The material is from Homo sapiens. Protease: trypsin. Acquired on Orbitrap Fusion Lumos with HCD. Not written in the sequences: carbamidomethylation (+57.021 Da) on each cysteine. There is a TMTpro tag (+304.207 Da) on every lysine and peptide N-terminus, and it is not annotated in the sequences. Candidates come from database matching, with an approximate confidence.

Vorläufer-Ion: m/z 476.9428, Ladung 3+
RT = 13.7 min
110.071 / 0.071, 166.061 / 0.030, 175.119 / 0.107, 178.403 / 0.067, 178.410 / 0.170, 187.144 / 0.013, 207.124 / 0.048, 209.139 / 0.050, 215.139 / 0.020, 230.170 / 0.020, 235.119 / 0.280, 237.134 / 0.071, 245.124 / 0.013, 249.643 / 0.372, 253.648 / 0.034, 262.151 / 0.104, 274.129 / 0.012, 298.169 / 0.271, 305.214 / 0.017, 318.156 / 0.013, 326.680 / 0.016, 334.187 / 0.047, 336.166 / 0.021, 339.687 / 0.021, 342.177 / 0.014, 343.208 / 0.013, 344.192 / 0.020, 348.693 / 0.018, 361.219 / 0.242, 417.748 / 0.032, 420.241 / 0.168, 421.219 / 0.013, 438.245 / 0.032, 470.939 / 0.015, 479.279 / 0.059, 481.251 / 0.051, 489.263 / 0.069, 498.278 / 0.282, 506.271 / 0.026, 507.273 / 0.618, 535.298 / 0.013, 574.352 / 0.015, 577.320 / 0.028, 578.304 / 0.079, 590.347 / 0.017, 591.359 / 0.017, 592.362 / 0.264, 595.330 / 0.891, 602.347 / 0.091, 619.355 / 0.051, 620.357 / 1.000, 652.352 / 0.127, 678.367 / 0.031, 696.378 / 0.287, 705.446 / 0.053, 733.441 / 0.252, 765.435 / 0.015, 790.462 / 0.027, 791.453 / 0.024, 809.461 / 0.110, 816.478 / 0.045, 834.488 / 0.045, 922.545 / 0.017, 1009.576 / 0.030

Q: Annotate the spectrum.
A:
175.119 → y1
262.151 → y2
361.219 → y3
498.278 → y4
249.643 → y4 2+
595.330 → y5
298.169 → y5 2+
696.378 → y6
348.693 → y6 2+
809.461 → y7
922.545 → y8
1009.576 → y9
420.241 → b1
507.273 → b2
620.357 → b3
733.441 → b4
834.488 → b5
245.124 → y2-NH3
343.208 → y3-H2O
344.192 → y3-NH3
481.251 → y4-NH3
577.320 → y5-H2O
578.304 → y5-NH3
678.367 → y6-H2O
339.687 → y6-H2O 2+
791.453 → y7-H2O
489.263 → b2-H2O
602.347 → b3-H2O
816.478 → b5-H2O
479.279 → a2
592.362 → a3
705.446 → a4
470.939 → precursor-H2O 3+
187.144 → internal-IT-CO
207.124 → internal-PH-CO
209.139 → internal-HV-CO
215.139 → internal-IT
235.119 → internal-PH
237.134 → internal-HV
318.156 → internal-TPH-H2O
334.187 → internal-PHV
336.166 → internal-TPH
421.219 → internal-PHVS
110.071 → imm H
305.214 → tag ion

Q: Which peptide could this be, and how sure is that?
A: DSLITPHVSR (high, 99%)

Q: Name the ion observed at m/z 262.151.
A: The identity of the m/z 262.151 peak is y2: the last 2 residues (SR), charge 1+.

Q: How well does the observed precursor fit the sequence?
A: From the calculated m/z, 476.9425, an error of +0.6 ppm follows.

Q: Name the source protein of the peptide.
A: RANBP2-like and GRIP domain-containing protein 1 (RGPD1, P0DJD0), residues 1455 to 1464 (other genes whose proteins hold it: 6).